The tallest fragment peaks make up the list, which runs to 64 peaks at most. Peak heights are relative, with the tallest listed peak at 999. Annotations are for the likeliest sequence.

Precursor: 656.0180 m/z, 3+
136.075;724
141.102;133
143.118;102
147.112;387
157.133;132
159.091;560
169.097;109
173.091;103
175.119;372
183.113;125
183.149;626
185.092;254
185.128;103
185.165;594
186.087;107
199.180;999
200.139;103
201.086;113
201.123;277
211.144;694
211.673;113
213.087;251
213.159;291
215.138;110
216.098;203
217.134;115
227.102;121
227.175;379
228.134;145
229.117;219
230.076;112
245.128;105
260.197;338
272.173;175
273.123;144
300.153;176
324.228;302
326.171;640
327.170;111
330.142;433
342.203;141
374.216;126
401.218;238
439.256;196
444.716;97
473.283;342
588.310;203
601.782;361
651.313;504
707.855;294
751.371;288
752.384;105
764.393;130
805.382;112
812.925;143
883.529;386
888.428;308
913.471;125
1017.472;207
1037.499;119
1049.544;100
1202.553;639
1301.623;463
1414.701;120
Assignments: 175.119 is y1+ | 374.216 is y3+ | 473.283 is y4+ | 588.310 is y5+ | 751.371 is y6+ | 888.428 is y7+ | 444.716 is y7++ | 1017.472 is y8+ | 1202.553 is y10+ | 601.782 is y10++ | 1301.623 is y11+ | 651.313 is y11++ | 1414.701 is y12+ | 707.855 is y12++ | 764.393 is y13++ | 812.925 is y14++ | 227.175 is b2+ | 342.203 is b3+ | 439.256 is b4+ | 199.180 is a2+ | 183.149 is int PL-CO | 185.092 is int DP-CO | 185.165 is int IV-CO | 186.087 is int GQ | 201.123 is int LD-CO | 211.144 is int PL | 213.087 is int DP | 213.159 is int IV | 229.117 is int LD | 324.228 is int PLI | 326.171 is int LDP | 136.075 is Y immonium
Proposed peptides:
1) ILDPLIVGQEHYDVAQR - 0.99
Elemental formula: C88H140N24O27; Calculated mass: 1965.0320 Da; Mass error: +0.1 ppm; Share of listed intensity explained: 67%; Residues the ladder does not order: G8-Q9, A15-Q16

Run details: Experimental condition: organism: human gut metagenome; material: feces. Proteolytic enzyme: trypsin. Note that the instrument was Q Exactive HF.